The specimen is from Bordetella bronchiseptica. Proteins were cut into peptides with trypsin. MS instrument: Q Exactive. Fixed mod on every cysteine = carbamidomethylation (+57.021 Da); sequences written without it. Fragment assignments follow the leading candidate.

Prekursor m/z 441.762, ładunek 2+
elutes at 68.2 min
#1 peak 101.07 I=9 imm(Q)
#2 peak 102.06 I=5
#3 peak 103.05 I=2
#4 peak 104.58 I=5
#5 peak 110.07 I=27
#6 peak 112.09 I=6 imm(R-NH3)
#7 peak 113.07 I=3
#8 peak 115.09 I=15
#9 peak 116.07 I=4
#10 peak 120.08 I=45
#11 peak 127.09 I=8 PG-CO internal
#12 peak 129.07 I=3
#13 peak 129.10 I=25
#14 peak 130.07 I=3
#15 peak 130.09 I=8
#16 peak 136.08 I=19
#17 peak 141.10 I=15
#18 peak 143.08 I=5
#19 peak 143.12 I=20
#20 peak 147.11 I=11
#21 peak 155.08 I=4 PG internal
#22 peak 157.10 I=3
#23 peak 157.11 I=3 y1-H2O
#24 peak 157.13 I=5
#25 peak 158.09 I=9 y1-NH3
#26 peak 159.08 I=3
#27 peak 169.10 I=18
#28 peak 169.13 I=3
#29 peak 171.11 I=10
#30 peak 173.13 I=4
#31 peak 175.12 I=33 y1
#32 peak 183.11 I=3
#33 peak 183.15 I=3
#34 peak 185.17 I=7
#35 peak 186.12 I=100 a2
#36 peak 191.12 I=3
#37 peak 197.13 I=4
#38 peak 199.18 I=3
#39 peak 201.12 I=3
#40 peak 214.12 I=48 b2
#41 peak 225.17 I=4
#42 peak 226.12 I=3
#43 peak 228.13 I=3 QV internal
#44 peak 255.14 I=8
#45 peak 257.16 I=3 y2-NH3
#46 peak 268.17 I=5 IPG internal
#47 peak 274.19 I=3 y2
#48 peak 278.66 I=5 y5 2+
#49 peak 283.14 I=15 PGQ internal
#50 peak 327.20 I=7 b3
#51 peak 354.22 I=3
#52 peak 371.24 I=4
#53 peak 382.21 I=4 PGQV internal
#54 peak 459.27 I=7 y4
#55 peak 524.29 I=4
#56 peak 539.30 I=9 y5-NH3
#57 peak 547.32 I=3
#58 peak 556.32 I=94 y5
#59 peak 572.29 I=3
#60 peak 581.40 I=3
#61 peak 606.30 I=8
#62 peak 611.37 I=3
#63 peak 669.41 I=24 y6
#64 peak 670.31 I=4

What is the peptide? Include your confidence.
NVIPGQVR
Certainty: almost certain
Could also be: none close

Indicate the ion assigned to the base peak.
The ion a2 gives the peak at m/z 186.12; it corresponds to the first 2 residues (NV), charge 1+, minus CO.